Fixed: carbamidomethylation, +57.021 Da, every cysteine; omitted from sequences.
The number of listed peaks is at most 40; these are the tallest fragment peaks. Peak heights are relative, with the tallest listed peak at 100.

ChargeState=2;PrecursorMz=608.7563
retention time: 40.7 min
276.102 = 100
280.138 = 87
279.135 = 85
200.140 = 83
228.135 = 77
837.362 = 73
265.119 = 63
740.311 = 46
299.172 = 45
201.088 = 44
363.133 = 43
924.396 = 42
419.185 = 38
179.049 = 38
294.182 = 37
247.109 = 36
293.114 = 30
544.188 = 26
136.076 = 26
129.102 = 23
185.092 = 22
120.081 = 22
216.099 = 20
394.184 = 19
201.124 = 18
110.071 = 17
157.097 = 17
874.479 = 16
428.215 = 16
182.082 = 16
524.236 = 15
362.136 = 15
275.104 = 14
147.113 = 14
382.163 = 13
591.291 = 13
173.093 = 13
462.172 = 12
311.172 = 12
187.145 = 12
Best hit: EYSPSEDDFK (confidence 99%)
Calculated monoisotopic mass: 1215.4932 Da
Precursor error: +4.0 ppm
Cleavages seen: 6 of 9
Measured neutral mass: 1215.498 Da
Order not fixed by the main ion series: E1-Y2, S5-E6
Peak assignments: {"120.081": "imm F", "129.102": "y1-H2O", "136.076": "imm Y", "147.113": "y1", "265.119": "a2", "275.104": "b2-H2O", "293.114": "b2", "294.182": "y2", "362.136": "b3-H2O", "419.185": "y7++", "524.236": "y4", "544.188": "int(PSEDD)", "740.311": "y6", "837.362": "y7", "924.396": "y8"}

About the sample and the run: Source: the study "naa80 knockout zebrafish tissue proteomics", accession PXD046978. The sample was prepared from Danio rerio. Recorded for this sample: material: gut; genotype: wild type. Protease for the digest: trypsin. Recorded with HCD fragmentation (instrument: Orbitrap Exploris 480).